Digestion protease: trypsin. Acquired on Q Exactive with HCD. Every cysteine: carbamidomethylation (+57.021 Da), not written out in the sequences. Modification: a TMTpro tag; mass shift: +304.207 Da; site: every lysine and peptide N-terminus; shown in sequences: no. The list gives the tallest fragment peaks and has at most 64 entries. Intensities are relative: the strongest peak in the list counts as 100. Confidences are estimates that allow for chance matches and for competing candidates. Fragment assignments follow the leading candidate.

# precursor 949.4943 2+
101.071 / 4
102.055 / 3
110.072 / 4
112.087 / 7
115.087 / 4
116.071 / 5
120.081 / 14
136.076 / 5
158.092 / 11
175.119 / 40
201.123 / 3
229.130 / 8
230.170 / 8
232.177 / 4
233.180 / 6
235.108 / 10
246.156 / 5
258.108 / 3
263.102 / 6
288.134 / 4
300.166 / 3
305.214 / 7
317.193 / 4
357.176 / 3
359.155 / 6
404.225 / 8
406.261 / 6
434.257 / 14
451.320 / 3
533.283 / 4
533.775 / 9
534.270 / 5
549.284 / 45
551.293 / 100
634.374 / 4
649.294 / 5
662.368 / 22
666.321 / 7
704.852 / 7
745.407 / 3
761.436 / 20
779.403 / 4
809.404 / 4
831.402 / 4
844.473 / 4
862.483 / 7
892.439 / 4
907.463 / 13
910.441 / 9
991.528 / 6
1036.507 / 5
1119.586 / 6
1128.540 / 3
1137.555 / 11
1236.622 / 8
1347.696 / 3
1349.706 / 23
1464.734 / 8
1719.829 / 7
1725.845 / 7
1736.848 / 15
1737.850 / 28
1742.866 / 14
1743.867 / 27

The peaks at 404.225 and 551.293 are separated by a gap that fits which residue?
With a residue mass of 147.068, phenylalanine (F) matches the gap of 147.068.

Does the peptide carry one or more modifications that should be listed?
Negative.

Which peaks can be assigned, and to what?
175.119: y1 +R | 246.156: y2 +A | 317.193: y3 +A | 404.225: y4 +S | 551.293: y5 +F | 666.321: y6 +D | 779.403: y7 +I | 907.463: y8 +Q | 1036.507: y9 +E | 1137.555: y10 +T | 1236.622: y11 +V | 1349.706: y12 +I | 1464.734: y13 +D | 434.257: b1 +E | 549.284: b2 +D | 662.368: b3 +I | 761.436: b4 +V | 862.483: b5 +T | 991.528: b6 +E | 1119.586: b7 +Q | 1347.696: b9 +ID | 158.092: y1-17 | 229.130: y2-17 | 300.166: y3-17 | 533.283: y5-18 | 534.270: y5-17 | 649.294: y6-17 | 844.473: b5-18 | 406.261: a1 | 634.374: a3 | 201.123: int. VT | 235.108: int. FS | 258.108: int. EQ | 263.102: int. DF | 357.176: int. QID | 359.155: int. TEQ | 101.071: immonium Q | 102.055: immonium E | 112.087: immonium R-17 | 120.081: immonium F | 305.214: whole tag

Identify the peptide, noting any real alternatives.
EDIVTEQIDFSAAR, high

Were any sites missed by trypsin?
None present.

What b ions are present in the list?
b1, b2, b3, b4, b5, b6, b7 and b9.

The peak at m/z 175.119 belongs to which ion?
That peak, m/z 175.119, is y1: the last residue (R), charge 1+.

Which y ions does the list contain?
y1, y2, y3, y4, y5, y6, y7, y8, y9, y10, y11, y12 and y13.